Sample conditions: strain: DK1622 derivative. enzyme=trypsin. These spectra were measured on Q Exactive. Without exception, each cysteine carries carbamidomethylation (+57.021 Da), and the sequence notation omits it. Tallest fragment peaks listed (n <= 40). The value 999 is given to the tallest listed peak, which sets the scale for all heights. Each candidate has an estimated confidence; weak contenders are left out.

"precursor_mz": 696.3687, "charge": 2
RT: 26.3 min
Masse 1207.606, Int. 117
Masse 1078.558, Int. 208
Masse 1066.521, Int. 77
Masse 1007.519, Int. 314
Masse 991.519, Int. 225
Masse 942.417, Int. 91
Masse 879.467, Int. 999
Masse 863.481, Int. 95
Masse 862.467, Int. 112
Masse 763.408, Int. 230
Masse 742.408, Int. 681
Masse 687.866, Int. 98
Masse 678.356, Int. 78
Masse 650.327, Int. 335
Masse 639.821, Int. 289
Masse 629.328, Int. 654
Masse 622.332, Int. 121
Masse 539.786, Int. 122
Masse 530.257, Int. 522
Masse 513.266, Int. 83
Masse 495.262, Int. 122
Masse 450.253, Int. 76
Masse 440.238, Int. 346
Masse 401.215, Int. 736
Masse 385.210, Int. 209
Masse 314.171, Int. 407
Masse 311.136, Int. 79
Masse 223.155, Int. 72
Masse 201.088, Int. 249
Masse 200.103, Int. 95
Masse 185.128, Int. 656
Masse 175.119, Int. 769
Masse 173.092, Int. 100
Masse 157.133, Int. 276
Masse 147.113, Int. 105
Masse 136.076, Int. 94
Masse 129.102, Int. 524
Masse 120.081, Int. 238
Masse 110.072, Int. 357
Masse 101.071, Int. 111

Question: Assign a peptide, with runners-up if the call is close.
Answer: IAEAQHLVEPER
Probability: 99%

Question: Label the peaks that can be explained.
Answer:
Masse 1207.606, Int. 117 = y10
Masse 1078.558, Int. 208 = y9
Masse 1066.521, Int. 77 = ?
Masse 1007.519, Int. 314 = y8
Masse 991.519, Int. 225 = b9
Masse 942.417, Int. 91 = ?
Masse 879.467, Int. 999 = y7
Masse 863.481, Int. 95 = ?
Masse 862.467, Int. 112 = ?
Masse 763.408, Int. 230 = b7
Masse 742.408, Int. 681 = y6
Masse 687.866, Int. 98 = ?
Masse 678.356, Int. 78 = ?
Masse 650.327, Int. 335 = b6
Masse 639.821, Int. 289 = y11 2+
Masse 629.328, Int. 654 = y5
Masse 622.332, Int. 121 = a6
Masse 539.786, Int. 122 = y9 2+
Masse 530.257, Int. 522 = y4
Masse 513.266, Int. 83 = b5
Masse 495.262, Int. 122 = ?
Masse 450.253, Int. 76 = ?
Masse 440.238, Int. 346 = y7 2+
Masse 401.215, Int. 736 = y3
Masse 385.210, Int. 209 = b4
Masse 314.171, Int. 407 = b3
Masse 311.136, Int. 79 = ?
Masse 223.155, Int. 72 = ?
Masse 201.088, Int. 249 = internal-AE
Masse 200.103, Int. 95 = internal-AQ
Masse 185.128, Int. 656 = b2
Masse 175.119, Int. 769 = y1
Masse 173.092, Int. 100 = internal-AE-CO
Masse 157.133, Int. 276 = a2
Masse 147.113, Int. 105 = ?
Masse 136.076, Int. 94 = ?
Masse 129.102, Int. 524 = ?
Masse 120.081, Int. 238 = ?
Masse 110.072, Int. 357 = H immonium
Masse 101.071, Int. 111 = Q immonium

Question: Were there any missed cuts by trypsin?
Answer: No missed sites.

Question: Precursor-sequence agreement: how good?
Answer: +1.7 ppm, based on a calculated m/z of 696.3675.

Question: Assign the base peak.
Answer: m/z 879.467, ion y7, the last 7 residues (HLVEPER), charge 1+.

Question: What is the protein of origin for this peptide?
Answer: Adventurous gliding motility protein AgmK (agmK, Q1D2V1), residues 3706 to 3717.